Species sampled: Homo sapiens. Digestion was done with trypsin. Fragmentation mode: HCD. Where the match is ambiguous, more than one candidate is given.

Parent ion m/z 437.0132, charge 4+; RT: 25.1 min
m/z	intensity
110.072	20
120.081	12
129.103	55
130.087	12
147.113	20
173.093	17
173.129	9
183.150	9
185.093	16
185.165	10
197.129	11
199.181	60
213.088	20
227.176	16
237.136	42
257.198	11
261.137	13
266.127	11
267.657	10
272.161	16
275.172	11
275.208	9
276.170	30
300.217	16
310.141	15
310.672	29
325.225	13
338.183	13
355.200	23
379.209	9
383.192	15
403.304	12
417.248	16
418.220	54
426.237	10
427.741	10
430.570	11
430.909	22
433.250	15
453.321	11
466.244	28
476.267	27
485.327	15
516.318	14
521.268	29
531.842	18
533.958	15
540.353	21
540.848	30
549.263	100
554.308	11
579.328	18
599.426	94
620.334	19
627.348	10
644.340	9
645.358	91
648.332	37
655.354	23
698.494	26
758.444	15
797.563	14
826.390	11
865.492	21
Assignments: 120.08 = immonium F, 129.10 = y1-H2O+, 130.09 = y1-NH3+, 147.11 = y1+, 257.20 = y2-H2O+, 266.13 = b4-H2O++, 272.16 = TAV internal, 275.21 = y2+, 300.22 = y5++, 325.23 = PVK internal, 403.30 = y3+, 418.22 = b3+, 453.32 = PVKK internal, 485.33 = y9++, 521.27 = a4+, 540.35 = y10-H2O++, 540.85 = y10-NH3++, 549.26 = b4+, 599.43 = y5+, 620.33 = a5+, 648.33 = b5+, 698.49 = y6+, 797.56 = y7+
Rank 1: FRNMVQTAVVPVKKK
How sure: 0.99
Lower-ranked matches: none in contention
Molecular formula: C79H137N23O19S
Calculated mass: 1744.0182 Da
Organism: Homo sapiens
Order not shown by the fragments: F1-N3, T7-A8, P11-V12